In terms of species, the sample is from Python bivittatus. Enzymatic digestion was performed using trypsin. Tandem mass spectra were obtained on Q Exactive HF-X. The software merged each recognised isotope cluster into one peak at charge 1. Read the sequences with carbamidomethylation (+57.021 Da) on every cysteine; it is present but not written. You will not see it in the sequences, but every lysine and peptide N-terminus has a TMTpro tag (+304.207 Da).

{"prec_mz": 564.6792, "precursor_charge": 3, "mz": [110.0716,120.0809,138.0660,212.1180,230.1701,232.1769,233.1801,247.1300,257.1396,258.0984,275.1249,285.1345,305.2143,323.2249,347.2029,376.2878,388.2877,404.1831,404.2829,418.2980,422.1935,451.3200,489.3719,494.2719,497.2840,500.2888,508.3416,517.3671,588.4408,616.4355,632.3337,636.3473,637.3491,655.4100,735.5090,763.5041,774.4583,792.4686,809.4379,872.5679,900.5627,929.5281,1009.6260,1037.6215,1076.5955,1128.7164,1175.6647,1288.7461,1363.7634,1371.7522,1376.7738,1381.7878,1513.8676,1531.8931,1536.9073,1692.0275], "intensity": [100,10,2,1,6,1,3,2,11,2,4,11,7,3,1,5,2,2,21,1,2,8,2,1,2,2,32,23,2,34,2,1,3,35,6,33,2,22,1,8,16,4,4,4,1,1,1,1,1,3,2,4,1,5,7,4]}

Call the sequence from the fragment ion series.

Precursor m/z = 564.6792, charge = 3+, neutral mass = 1691.016 Da.

Beginning at water plus a proton (19.018), read the y ions from the C-terminus:
y1 451.3200: +432.3022 = K(+304.21)
y2 508.3416: +57.0216 = G
y3 655.4100: +147.0684 = F
y4 792.4686: +137.0586 = H
y5 929.5281: +137.0595 = H
y6 1076.5955: +147.0674 = F
y7 1175.6647: +99.0692 = V
y8 1288.7461: +113.0814 = L/I
MH+ exceeds the last y ion by 403.28, corresponding to V with the terminal +304.21

b ladder as read from the N-terminus, with a proton (1.007) as the base:
b1 404.2829: +403.2756 = V with the terminal +304.21
b2 517.3671: +113.0842 = L/I
b3 616.4355: +99.0684 = V
b4 763.5041: +147.0686 = F
b5 900.5627: +137.0586 = H
b6 1037.6215: +137.0588 = H
How far from the last b ion to MH+ minus water? 636.39 = an unread stretch

The peptide that matches is VIVFHHFGK, with a calculated mass of 1691.017 Da. The ladders do not distinguish L from I.

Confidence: confident
Annotated peaks: 451.3200 is y1, 508.3416 is y2, 655.4100 is y3, 792.4686 is y4, 929.5281 is y5, 1076.5955 is y6, 1175.6647 is y7, 1288.7461 is y8, 404.2829 is b1, 517.3671 is b2, 616.4355 is b3, 763.5041 is b4, 900.5627 is b5, 1037.6215 is b6, 774.4583 is y4-H2O, 376.2878 is a1, 489.3719 is a2, 588.4408 is a3, 735.5090 is a4, 872.5679 is a5, 1009.6260 is a6, 1692.0275 is prec, 247.1300 is HH-CO internal, 257.1396 is FH-CO internal, 275.1249 is HH internal, 285.1345 is FH internal, 422.1935 is FHH internal, 497.2840 is IVFH internal, 110.0716 is imm. H, 120.0809 is imm. F, 305.2143 is intact tag